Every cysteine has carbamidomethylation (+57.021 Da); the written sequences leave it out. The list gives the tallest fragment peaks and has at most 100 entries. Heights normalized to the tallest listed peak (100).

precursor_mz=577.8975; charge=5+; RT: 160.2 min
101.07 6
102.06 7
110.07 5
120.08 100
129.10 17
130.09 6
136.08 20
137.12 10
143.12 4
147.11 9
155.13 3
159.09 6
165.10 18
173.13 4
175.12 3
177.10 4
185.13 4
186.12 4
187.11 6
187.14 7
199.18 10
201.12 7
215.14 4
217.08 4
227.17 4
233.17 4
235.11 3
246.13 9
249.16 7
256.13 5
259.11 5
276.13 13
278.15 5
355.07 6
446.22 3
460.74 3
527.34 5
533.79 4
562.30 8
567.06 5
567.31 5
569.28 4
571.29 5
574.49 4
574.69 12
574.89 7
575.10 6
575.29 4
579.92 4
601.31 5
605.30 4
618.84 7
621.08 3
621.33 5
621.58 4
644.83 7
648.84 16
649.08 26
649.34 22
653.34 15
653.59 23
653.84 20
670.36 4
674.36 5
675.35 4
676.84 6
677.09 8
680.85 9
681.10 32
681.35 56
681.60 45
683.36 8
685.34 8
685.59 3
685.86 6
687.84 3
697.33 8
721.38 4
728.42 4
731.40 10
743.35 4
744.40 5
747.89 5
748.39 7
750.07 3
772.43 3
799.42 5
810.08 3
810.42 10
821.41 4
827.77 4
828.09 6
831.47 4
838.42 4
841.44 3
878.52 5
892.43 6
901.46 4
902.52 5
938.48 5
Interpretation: FQESEERPKLFEELGKQIQQYMK [0.99]
Chemical formula: C129H201N33O40S
Calculated monoisotopic mass: 2884.4429 Da
Share of listed intensity explained: 33%
Protein: Heat shock 70 kDa protein 4 (HSPA4, P34932)
Location: 689-711
Protein's organism: Homo sapiens
Precursor neutral mass: 2884.451 Da
Residues the ladder does not order: F1-Q2, S4-L10, Q20-Y21
Peak labels:
101.07 Imm-Q
102.06 Imm-E
120.08 Imm-F
129.10 y1-H2O
130.09 y1-NH3
136.08 Imm-Y
147.11 y1
259.11 b2-NH3
276.13 b2
278.15 y2
533.79 y8++
562.30 y9++
569.28 y4
574.49 precursor-NH3^5
574.69 precursor-NH3^5 iso1
574.89 precursor-NH3^5 iso2
618.84 y10++
674.36 y11-H2O++
683.36 y11++
687.84 b11-NH3++
697.33 y5
747.89 y12++
748.39 y12++ iso1
810.42 y6
821.41 y13++
827.77 y20+++
938.48 y7

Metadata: Source organism: Homo sapiens. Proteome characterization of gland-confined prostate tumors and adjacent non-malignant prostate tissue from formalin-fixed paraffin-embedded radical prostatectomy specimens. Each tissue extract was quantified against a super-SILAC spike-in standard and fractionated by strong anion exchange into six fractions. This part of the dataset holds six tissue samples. For digestion, trypsin was used. Fragment ions were generated by HCD.